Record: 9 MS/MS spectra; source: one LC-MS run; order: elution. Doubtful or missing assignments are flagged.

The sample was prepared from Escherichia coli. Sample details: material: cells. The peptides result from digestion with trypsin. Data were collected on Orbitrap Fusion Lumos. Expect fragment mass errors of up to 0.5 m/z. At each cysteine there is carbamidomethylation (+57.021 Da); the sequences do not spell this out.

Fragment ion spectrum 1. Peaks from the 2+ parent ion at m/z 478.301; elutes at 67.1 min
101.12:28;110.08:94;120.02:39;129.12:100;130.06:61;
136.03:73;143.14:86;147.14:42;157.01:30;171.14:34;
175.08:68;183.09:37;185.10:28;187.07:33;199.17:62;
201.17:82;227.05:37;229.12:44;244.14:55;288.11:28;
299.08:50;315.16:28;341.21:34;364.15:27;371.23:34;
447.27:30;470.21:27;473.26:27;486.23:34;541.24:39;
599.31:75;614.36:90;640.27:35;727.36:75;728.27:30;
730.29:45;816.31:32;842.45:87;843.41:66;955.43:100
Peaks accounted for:
147.14	y(1)
244.14	y(2)
614.36	y(5)
727.36	y(6)
364.15	y(6)++
842.45	y(7)
229.12	b(2)
599.31	b(5)
129.12	y(1)-H2O
201.17	a(2)
470.21	p-NH3++
728.27	y(6) iso1
Call: LDITRLPK (prob. 99%)
Explained intensity: 36%
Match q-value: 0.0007
Measured neutral mass: 954.587 Da

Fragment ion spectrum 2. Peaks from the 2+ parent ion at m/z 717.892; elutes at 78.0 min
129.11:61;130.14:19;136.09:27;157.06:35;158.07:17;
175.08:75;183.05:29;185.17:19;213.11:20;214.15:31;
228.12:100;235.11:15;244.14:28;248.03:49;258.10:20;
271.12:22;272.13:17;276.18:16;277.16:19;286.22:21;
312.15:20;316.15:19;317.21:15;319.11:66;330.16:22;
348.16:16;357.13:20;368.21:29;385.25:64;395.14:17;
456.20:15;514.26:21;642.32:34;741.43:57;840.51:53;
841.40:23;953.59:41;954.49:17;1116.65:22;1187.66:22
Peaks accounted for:
175.08	y(1)
385.25	y(3)
514.26	y(4)
642.32	y(5)
741.43	y(6)
840.51	y(7)
953.59	y(8)
1116.65	y(9)
1187.66	y(10)
248.03	b(2)
319.11	b(3)
157.06	y(1)-H2O
271.12	y(2)-NH3
368.21	y(3)-NH3
136.09	immonium Y
841.40	y(7) iso1
954.49	y(8) iso1
Call: SCAYLVVKEPLR (prob. 99%)
Explained intensity: 53%
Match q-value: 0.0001
Measured neutral mass: 1433.769 Da

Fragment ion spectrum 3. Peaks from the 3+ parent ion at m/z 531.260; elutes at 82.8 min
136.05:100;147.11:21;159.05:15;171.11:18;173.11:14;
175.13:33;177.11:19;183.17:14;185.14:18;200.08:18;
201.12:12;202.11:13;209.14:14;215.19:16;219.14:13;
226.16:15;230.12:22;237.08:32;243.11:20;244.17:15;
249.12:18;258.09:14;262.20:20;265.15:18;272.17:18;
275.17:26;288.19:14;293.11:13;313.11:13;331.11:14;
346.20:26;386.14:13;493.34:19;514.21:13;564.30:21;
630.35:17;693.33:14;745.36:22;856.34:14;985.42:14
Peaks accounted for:
147.11	y(1)
275.17	y(2)
346.20	y(3)
493.34	y(4)
564.30	y(5)
693.33	y(6)
856.34	y(7)
985.42	y(8)
230.12	b(2)
331.11	b(3)
313.11	b(3)-H2O
202.11	a(2)
136.05	immonium Y
Call: NDTYLEYEAFAKK (prob. 99%)
Explained intensity: 41%
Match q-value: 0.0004
Measured neutral mass: 1590.758 Da

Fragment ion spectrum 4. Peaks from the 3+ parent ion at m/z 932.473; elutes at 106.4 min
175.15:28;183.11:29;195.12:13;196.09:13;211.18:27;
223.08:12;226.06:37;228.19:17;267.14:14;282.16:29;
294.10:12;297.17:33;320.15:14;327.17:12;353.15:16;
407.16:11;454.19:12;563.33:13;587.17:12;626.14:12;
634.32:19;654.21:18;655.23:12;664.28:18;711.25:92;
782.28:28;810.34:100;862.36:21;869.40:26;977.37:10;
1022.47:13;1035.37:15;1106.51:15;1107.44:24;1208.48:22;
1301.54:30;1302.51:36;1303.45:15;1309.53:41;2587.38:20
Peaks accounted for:
175.15	y(1)
563.33	y(5)
282.16	y(5)++
664.28	y(6)
1022.47	y(9)
1208.48	y(11)
1309.53	y(12)
654.21	b(5)
711.25	b(6)
810.34	b(7)
454.19	b(8)++
1035.37	b(9)
1106.51	b(10)
626.14	a(5)
782.28	a(7)
1302.51	b(25)-H2O++ or b(25)-NH3++
Call: (pyro)-QIYEHGVPQAPLAVTGETEKTGTMVR (prob. 90%)
Explained intensity: 52%
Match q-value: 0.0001
Measured neutral mass: 2794.397 Da

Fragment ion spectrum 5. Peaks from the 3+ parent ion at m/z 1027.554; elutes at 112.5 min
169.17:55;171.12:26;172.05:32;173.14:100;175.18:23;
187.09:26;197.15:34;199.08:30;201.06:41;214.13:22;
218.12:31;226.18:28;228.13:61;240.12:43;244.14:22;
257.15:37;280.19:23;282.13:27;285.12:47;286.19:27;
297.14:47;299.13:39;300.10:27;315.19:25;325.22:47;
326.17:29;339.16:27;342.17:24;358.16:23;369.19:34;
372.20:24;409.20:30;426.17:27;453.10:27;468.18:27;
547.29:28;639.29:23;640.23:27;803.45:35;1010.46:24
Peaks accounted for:
218.12	y(2)
547.29	y(5)
803.45	y(7)
201.06	b(2)
315.19	b(3)
372.20	b(4)
297.14	b(3)-H2O
468.18	b(5)-NH3
173.14	a(2)
Call: TVNGLEPVQQGEITVDGIVVNDKKTDLAK (prob. 60%)
Measured neutral mass: 3079.640 Da

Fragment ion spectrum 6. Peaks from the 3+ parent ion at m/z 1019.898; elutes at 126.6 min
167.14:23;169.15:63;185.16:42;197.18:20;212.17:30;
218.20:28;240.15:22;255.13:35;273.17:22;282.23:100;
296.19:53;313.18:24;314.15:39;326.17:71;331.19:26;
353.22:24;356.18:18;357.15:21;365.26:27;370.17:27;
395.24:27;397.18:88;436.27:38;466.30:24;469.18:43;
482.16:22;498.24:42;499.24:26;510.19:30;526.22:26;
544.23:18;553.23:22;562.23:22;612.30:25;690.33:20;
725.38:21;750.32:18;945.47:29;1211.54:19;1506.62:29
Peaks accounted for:
218.20	y(2)
365.26	y(3)
436.27	y(4)
945.47	y(9)
1506.62	y(14)
331.19	b(3)
612.30	b(6)
725.38	b(7)
1211.54	b(12)
313.18	b(3)-H2O
314.15	b(3)-NH3
482.16	b(5)-NH3
Call: KMAPALLTGNTIVIKPSEFTPNNAIAFAK (prob. 90%)
Explained intensity: 25%
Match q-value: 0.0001
Measured neutral mass: 3056.672 Da

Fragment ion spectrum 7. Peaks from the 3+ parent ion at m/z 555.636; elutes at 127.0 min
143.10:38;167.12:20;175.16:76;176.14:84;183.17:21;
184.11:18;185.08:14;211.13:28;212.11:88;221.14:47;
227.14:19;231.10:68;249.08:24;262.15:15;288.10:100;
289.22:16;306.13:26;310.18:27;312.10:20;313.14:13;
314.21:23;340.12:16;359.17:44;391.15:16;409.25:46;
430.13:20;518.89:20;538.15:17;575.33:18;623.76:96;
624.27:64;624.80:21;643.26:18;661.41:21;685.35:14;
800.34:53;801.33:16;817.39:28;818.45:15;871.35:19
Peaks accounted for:
175.16	y(1)
817.39	y(6)
409.25	y(6)++
575.33	y(9)++
623.76	y(10)++
249.08	b(2)
306.13	b(3)
538.15	b(10)++
314.21	y(2)-NH3
231.10	b(2)-H2O
288.10	b(3)-H2O
221.14	a(2)
818.45	y(6) iso1
Call: FTGIPNFAPELFRR (prob. 90%)
Explained intensity: 43%
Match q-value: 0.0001
Measured neutral mass: 1663.886 Da

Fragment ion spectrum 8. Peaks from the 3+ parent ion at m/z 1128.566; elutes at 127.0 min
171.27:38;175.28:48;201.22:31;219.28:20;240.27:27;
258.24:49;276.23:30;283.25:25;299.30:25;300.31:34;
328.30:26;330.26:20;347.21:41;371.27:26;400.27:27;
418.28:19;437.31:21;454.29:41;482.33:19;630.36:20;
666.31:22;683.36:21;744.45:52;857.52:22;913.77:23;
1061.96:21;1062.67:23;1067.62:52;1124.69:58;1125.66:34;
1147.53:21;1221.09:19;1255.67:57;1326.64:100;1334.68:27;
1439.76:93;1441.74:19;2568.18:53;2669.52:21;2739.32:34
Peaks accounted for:
175.28	y(1)
630.36	y(6)
744.45	y(7)
857.52	y(8)
1067.62	y(10)
1124.69	y(11)
1255.67	y(12)
1326.64	y(13)
1439.76	y(14)
1061.96	y(20)++
1147.53	y(22)++
1221.09	y(23)++
2568.18	y(24)
1334.68	y(25)++
171.27	b(2)
300.31	b(3)
371.27	b(4)
400.27	y(3)-NH3
283.25	b(3)-NH3
1125.66	y(11) iso1
Call: LGEAM(ox)QAVQFGNPAERNDIAMGPLINAAALER (prob. 99%)
Explained intensity: 61%
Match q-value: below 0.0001
Measured neutral mass: 3382.676 Da

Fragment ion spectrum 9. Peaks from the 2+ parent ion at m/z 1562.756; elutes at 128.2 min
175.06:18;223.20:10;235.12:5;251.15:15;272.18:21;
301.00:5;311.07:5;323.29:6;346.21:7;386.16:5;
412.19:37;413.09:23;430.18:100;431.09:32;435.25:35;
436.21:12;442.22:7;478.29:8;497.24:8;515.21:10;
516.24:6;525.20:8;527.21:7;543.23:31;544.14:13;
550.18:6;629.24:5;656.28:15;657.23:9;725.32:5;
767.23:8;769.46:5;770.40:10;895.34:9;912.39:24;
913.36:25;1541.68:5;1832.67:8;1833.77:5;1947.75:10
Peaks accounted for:
175.06	y(1)
435.25	y(3)
550.18	y(4)
912.39	y(7)
430.18	b(3)
543.23	b(4)
656.28	b(5)
770.40	b(6)
767.23	y(6)-NH3
895.34	y(7)-NH3
412.19	b(3)-H2O
525.20	b(4)-H2O
515.21	a(4)
431.09	b(3) iso1
436.21	y(3) iso1
544.14	b(4) iso1
Call: EYHLLNPVIVDCTSSQAVADQYADFLR (prob. 90%)
Explained intensity: 63%
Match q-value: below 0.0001
Measured neutral mass: 3123.497 Da